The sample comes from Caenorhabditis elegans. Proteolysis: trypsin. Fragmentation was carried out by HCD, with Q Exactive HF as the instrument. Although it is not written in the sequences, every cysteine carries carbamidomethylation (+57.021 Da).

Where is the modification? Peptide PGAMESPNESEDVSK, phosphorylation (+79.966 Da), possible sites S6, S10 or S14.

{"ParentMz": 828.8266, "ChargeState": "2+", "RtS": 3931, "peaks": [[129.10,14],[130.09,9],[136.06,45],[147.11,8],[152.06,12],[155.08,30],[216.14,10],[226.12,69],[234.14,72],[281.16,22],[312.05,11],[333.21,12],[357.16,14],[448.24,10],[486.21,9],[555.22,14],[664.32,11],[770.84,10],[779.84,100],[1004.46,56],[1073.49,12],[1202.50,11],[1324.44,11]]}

The modification is assigned to S6: PGAMES[+79.9663]PNESEDVSK. Placement on S6 fits y6 at 664.32 and y9 at 1004.46; placement on S10 does not. Modification at S6 explains y2 at 234.14, y3 at 333.21 and y9 at 1004.46; modification at S14 does not.

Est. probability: 0.99
Peak labels: [(129.10, "y1-H2O"), (130.09, "y1-NH3"), (147.11, "y1"), (155.08, "b2"), (216.14, "y2-H2O"), (226.12, "b3"), (234.14, "y2"), (333.21, "y3"), (357.16, "b4"), (448.24, "y4"), (486.21, "b5"), (555.22, "b6-H3PO4"), (664.32, "y6"), (779.84, "precursor-H3PO4(2+)"), (1004.46, "y9"), (1073.49, "y10-H3PO4"), (1202.50, "y11-H3PO4"), (1324.44, "b12")]